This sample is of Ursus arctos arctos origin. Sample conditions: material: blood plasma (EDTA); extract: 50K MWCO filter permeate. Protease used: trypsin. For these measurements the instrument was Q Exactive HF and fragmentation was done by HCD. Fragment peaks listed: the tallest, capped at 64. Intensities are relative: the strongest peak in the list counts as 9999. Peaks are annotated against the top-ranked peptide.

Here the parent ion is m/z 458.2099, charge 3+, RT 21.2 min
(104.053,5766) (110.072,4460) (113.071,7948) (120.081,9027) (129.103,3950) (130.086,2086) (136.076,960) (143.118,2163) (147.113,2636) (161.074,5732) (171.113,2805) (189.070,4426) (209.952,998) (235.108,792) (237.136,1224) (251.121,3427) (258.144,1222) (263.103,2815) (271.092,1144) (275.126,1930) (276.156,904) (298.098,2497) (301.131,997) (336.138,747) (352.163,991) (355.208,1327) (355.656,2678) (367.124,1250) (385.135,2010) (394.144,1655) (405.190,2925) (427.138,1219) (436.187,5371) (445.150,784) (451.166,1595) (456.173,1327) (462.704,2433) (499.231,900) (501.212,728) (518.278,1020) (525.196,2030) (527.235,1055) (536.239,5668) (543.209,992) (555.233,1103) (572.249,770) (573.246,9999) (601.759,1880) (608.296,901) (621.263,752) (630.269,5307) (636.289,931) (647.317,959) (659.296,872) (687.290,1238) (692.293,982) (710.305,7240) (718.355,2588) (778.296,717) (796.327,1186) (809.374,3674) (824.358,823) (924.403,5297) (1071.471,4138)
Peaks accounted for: imm(M) 104.053, imm(H) 110.072, imm(F) 120.081, y1-H2O 129.103, y1-NH3 130.086, a2 143.118, y1 147.113, internal-GM-CO 161.074, b2 171.113, internal-GM 189.070, internal-FD-CO 235.108, internal-VH 237.136, y2-H2O 258.144, internal-FD 263.103, internal-HH 275.126, y2 276.156, internal-HC[Carbamidomethyl] 298.098, internal-GMF 336.138, internal-DVH 352.163, y5++ 355.656, internal-MFD 394.144, y6++ 405.190, internal-HC[Carbamidomethyl]E 427.138, y3 436.187, internal-GMFD 451.166, y7++ 462.704, internal-FDVH 499.231, y8-H2O++ 527.235, y8++ 536.239, y4-H2O 555.233, y4 573.246, y9++ 601.759, y10-H2O++ 621.263, y10++ 630.269, y5-H2O 692.293, y5 710.305, y6 809.374, y7 924.403, y8 1071.471
Possible identities:
- LGMFDVHHC[Carbamidomethyl]EK, 0.99
Chemical formula: C59H89N17O17S2
Matched intensity: 76%
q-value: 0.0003
Observed mass: 1371.608 Da